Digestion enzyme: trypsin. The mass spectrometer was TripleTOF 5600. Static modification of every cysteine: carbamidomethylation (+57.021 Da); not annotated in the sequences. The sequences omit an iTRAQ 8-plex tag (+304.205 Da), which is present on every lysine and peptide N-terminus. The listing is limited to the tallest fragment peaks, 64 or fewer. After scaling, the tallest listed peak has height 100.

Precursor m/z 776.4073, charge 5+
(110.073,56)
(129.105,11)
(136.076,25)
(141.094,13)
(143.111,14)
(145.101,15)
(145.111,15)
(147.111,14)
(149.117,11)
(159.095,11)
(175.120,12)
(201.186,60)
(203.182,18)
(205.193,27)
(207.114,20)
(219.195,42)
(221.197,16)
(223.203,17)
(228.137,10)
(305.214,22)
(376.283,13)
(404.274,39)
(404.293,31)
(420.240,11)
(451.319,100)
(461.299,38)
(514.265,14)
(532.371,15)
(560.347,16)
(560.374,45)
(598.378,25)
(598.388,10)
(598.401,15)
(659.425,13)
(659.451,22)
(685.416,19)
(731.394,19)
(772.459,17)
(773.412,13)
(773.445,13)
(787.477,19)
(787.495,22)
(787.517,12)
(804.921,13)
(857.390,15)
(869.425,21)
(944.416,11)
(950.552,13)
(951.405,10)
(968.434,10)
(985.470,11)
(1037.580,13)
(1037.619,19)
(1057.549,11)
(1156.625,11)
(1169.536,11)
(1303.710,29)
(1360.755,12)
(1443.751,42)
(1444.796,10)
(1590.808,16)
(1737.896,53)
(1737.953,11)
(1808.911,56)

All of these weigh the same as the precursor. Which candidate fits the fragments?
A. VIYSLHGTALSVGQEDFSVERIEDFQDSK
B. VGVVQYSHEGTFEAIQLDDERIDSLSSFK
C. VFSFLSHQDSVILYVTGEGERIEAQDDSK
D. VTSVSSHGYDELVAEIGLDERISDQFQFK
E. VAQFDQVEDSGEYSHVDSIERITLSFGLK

Option B: VGVVQYSHEGTFEAIQLDDERIDSLSSFK.

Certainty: 0.99
Peaks accounted for:
110.073: imm. H
136.076: imm. Y
228.137: int(VQ)
305.214: cleaved tag
376.283: a1
404.274: b1
451.319: y1
461.299: b2
514.265: int(DERI)
532.371: a3
560.374: b3
598.388: y2
659.451: b4
685.416: y3
731.394: b11^2+
772.459: y4
787.495: b5
804.921: b12^2+
869.425: b13^2+
950.552: b6
1037.580: b7
1156.625: b8-H2O
1303.710: b9
1443.751: b11-H2O
1590.808: b12-H2O
1737.896: b13
1808.911: b14